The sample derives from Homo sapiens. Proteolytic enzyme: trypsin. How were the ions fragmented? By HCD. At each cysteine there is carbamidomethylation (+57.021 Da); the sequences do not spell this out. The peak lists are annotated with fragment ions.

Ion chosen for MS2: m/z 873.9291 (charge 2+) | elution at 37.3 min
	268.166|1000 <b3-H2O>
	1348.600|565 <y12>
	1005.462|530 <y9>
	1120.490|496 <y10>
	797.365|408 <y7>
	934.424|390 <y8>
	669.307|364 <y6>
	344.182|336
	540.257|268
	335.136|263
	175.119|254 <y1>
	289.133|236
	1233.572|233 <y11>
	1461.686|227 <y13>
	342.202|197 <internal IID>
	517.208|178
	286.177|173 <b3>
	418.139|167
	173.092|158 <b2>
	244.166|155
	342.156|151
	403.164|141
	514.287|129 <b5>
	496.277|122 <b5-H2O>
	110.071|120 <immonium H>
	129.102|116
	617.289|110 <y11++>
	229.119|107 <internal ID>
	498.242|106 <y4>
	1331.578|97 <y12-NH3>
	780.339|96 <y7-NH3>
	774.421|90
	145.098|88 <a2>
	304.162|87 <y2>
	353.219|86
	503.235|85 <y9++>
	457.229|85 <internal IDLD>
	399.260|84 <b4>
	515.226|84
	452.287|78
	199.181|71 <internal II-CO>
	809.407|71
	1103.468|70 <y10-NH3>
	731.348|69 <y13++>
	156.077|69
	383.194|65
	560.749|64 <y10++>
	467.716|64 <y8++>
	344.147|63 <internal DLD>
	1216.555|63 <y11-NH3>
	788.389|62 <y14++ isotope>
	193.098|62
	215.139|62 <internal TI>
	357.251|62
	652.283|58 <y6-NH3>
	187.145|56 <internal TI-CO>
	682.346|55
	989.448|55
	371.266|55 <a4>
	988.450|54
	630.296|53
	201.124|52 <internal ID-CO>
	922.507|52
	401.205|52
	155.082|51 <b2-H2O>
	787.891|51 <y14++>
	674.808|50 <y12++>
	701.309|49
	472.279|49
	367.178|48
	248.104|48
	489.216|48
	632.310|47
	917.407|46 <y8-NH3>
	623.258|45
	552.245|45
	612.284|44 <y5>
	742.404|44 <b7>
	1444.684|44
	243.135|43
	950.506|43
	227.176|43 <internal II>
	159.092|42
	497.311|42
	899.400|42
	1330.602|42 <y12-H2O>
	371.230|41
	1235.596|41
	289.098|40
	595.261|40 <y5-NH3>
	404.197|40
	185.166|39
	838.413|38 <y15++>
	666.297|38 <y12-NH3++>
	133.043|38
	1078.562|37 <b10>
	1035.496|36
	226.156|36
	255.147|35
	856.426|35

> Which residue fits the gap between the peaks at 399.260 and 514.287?
The match is aspartate (D): gap 115.027, residue mass 115.027.

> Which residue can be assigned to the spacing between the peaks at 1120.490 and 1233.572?
gap=113.082; residue=leucine or isoleucine (L/I); residue mass=113.084

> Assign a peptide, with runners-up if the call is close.
ATIIDLDAHQGNGHER
Chance of being right: 0.99

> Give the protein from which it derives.
Histone deacetylase 11 (HDAC11, Q96DB2), residues 175 to 190.

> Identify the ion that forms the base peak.
m/z 268.166 corresponds to b3-H2O, i.e. the first 3 residues (ATI), charge 1+ after loss of water.

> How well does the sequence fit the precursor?
Error in ppm: -0.5 (calculated m/z 873.9295).